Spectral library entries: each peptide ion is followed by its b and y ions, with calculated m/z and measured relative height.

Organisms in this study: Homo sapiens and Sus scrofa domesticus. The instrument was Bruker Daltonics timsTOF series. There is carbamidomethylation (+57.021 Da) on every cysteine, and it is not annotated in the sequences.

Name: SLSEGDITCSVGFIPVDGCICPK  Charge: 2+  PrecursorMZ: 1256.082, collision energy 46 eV
244.166 (59%) = y2
404.196 (91%) = y3
589.246 (68%) = b6
677.311 (87%) = y5
702.330 (28%) = b7
734.332 (72%) = y6
803.378 (68%) = b8
1045.480 (100%) = y9
1050.441 (31%) = b10
1149.509 (90%) = b11
1158.565 (57%) = y10
1362.654 (81%) = y12
1466.683 (34%) = b14

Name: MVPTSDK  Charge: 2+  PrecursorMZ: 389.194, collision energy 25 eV
262.140 (27%) = y2
349.172 (14%) = y3
450.219 (15%) = y4
547.272 (100%) = y5
646.341 (8%) = y6

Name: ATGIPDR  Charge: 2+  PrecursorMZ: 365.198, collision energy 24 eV
290.146 (27%) = y2
387.199 (56%) = y3
500.283 (21%) = y4
557.304 (100%) = y5
658.352 (12%) = y6

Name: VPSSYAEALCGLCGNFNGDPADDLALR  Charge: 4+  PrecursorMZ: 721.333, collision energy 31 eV
359.240 (51%) = y3
435.738 (100%) = y8++
472.324 (31%) = y4
534.256 (36%) = b5
587.351 (34%) = y5
605.293 (40%) = b6
702.378 (48%) = y6
734.336 (34%) = b7
773.415 (43%) = y7
805.373 (29%) = b8
870.468 (49%) = y8
918.457 (15%) = b9
982.933 (71%) = y18++
1078.487 (17%) = b10
1135.509 (7%) = b11
1156.559 (25%) = y11

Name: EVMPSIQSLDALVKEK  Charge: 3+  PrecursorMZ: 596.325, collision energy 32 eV
404.250 (62%) = y3
565.824 (43%) = y10++
616.403 (52%) = y5
665.882 (62%) = y12++
687.440 (29%) = y6
714.409 (46%) = y13++
779.929 (59%) = y14++
802.467 (100%) = y7
872.418 (48%) = b8
1002.583 (54%) = y9
1130.642 (37%) = y10

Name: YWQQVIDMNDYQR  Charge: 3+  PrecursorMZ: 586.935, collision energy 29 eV
350.150 (41%) = b2
466.241 (49%) = y3
478.208 (42%) = b3
581.268 (37%) = y4
606.267 (100%) = b4
695.311 (67%) = y5
705.328 (53%) = y11++
705.336 (38%) = b5
818.420 (52%) = b6
826.351 (25%) = y6
933.446 (28%) = b7
941.378 (43%) = y7

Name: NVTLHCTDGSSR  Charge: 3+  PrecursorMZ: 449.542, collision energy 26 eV
262.151 (66%) = y2
349.183 (60%) = y3
406.204 (50%) = y4
460.188 (66%) = y8++
516.730 (51%) = y9++
521.231 (63%) = y5
567.254 (57%) = y10++
616.788 (67%) = y11++
622.279 (51%) = y6
782.310 (100%) = y7
919.369 (57%) = y8

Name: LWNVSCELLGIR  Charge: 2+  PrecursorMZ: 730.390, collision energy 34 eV
300.171 (92%) = b2
345.224 (100%) = y3
414.214 (61%) = b3
458.309 (56%) = y4
513.282 (87%) = b4
571.393 (30%) = y5
700.435 (69%) = y6
860.466 (45%) = y7
947.498 (48%) = y8
1002.471 (39%) = b8
1046.566 (39%) = y9
1160.609 (37%) = y10